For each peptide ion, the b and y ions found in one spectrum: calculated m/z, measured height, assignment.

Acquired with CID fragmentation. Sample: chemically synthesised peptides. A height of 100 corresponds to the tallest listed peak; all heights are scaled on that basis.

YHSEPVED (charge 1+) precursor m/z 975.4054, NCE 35
301.130 24% (b2), 388.162 2% (b3), 459.209 55% (y4),
517.204 49% (b4), 588.251 6% (y5), 675.283 13% (y6),
713.325 16% (b6), 812.342 6% (y7), 842.368 100% (b7)

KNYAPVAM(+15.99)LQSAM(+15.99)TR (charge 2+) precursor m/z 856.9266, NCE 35
276.167 3% (y2), 372.706 2% (b7^2+), 406.208 2% (b3),
423.202 3% (y3), 477.246 19% (b4), 485.228 2% (y8^2+),
494.239 3% (y4), 570.281 2% (y10^2+), 574.298 2% (b5),
581.271 13% (y5), 610.311 1% (b11^2+), 618.807 19% (y11^2+),
645.829 6% (b12^2+), 654.326 13% (y12^2+), 673.367 9% (b6),
709.330 11% (y6), 719.347 2% (b13^2+), 744.404 10% (b7),
792.879 57% (y14^2+), 822.414 14% (y7), 891.439 3% (b8),
969.449 11% (y8), 1004.523 5% (b9), 1040.486 14% (y9),
1132.582 7% (b10), 1139.555 3% (y10), 1219.614 2% (b11),
1236.608 100% (y11), 1290.651 3% (b12), 1307.645 12% (y12),
1437.687 5% (b13), 1470.708 9% (y13), 1538.734 1% (b14),
1584.751 4% (y14)

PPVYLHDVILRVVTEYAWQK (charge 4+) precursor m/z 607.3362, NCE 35
275.171 5% (y2), 294.181 5% (b3), 348.179 5% (y5^2+),
354.197 32% (b6^2+), 411.711 98% (b7^2+), 412.701 20% (y6^2+),
427.231 5% (y10^3+), 435.256 12% (b11^3+), 457.245 10% (b4),
461.251 48% (y3), 463.224 5% (y7^2+), 464.926 2% (y11^3+),
468.278 5% (b12^3+), 501.301 12% (b13^3+), 502.621 8% (y12^3+),
512.759 2% (y8^2+), 517.787 10% (b9^2+), 532.288 25% (y4),
534.984 22% (b14^3+), 562.293 15% (y9^2+), 570.329 38% (b5),
574.329 5% (b10^2+), 577.998 15% (b15^3+), 619.672 18% (y15^3+),
632.352 10% (b16^3+), 640.343 8% (y10^2+), 652.380 5% (b11^2+),
656.031 10% (b17^3+), 657.367 12% (y16^3+), 695.351 22% (y5),
696.885 30% (y11^2+), 701.914 5% (b12^2+), 707.388 10% (b6),
711.721 22% (y17^3+), 718.058 8% (b18^3+), 744.744 25% (y18^3+),
751.448 15% (b13^2+), 753.427 98% (y12^2+), 760.744 8% (b19^3+),
801.972 12% (b14^2+), 802.962 100% (y13^2+), 822.414 12% (b7),
824.394 15% (y6), 860.475 100% (y14^2+), 866.493 40% (b15^2+),
921.483 5% (b8), 925.441 12% (y7), 929.005 10% (y15^2+),
948.025 25% (b16^2+), 983.543 48% (b17^2+), 985.547 12% (y16^2+),
1067.078 22% (y17^2+), 1076.583 8% (b18^2+)